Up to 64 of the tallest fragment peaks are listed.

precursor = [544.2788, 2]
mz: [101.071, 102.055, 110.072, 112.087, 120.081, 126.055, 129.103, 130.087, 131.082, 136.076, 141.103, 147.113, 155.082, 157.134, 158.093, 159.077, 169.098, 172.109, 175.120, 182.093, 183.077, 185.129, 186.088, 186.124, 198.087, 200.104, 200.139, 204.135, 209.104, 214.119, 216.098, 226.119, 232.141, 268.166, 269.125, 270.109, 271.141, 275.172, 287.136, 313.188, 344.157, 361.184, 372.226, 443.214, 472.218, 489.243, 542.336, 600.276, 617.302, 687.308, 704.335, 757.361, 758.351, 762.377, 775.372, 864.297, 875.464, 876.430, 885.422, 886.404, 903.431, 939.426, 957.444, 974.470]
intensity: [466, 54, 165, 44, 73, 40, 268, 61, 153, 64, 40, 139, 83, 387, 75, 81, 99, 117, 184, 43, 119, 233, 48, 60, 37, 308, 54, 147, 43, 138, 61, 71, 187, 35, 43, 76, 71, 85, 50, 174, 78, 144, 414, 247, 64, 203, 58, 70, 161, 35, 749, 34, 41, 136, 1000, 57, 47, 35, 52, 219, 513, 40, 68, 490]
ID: IAQASQQEGR
Confidence in the match: 0.99
Modified residues: none
Elemental formula: C43H74N16O17
Calculated monoisotopic mass: 1086.5418 Da
Matched intensity: 72%
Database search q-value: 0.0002
Order not shown by the fragments: none
Explained peaks: 775.372: y7 | 704.335: y6 | 903.431: y8 | 974.470: y9 | 101.071: Q immonium | 157.134: a2 | 200.104: int(AQ) | 443.214: y8-H2O²⁺ | 185.129: b2 | 886.404: y8-NH3 | 489.243: y4 | 232.141: y2 | 175.120: y1 | 313.188: b3 | 617.302: y5 | 131.082: int(AS-CO) | 361.184: y3 | 172.109: int(AQ-CO) | 159.077: int(AS) | 344.157: y3-NH3 | 158.093: y1-NH3 | 271.141: int(AQA) | 600.276: y5-NH3 | 957.444: y9-NH3 | 472.218: y4-NH3 | 216.098: int(SQ) | 102.055: E immonium | 885.422: y8-H2O | 287.136: int(QAS) | 112.087: R-NH3 immonium | 269.125: int(QAS-H2O) | 758.351: y7-NH3 | 198.087: int(SQ-H2O) | 687.308: y6-NH3 | 757.361: y7-H2O

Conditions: Conditions of this sample: organism: human gut metagenome; material: feces; clinical group: healthy. Peptides were produced with trypsin as the protease. For these measurements the instrument was orbitrap and fragmentation was done by HCD.